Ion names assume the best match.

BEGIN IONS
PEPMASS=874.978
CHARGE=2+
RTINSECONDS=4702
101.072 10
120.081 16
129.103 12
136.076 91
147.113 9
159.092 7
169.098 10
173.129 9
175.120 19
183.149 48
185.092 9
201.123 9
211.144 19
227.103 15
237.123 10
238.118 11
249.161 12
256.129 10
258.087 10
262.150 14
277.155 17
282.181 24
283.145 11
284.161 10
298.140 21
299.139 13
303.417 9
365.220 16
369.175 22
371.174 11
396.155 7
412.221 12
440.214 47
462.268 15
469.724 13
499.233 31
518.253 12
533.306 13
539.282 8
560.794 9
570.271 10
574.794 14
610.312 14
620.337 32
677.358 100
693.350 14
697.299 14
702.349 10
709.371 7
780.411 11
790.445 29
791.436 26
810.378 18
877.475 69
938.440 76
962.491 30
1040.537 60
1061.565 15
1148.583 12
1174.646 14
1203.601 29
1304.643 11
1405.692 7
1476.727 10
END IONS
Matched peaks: {"147.113": "y1 +K", "791.436": "y7", "962.491": "y9 +GN", "1061.565": "y10 +V", "1174.646": "y11 +L", "129.103": "y1-H2O", "677.358": "y6-NH3", "284.161": "b3-H2O", "120.081": "F immonium"}
Candidate: STLSSVLVGNPAFEVTK (moderate)
Neutral mass: 1747.941 Da

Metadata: The peptides come from proteins digested with trypsin. Which fragmentation method? HCD.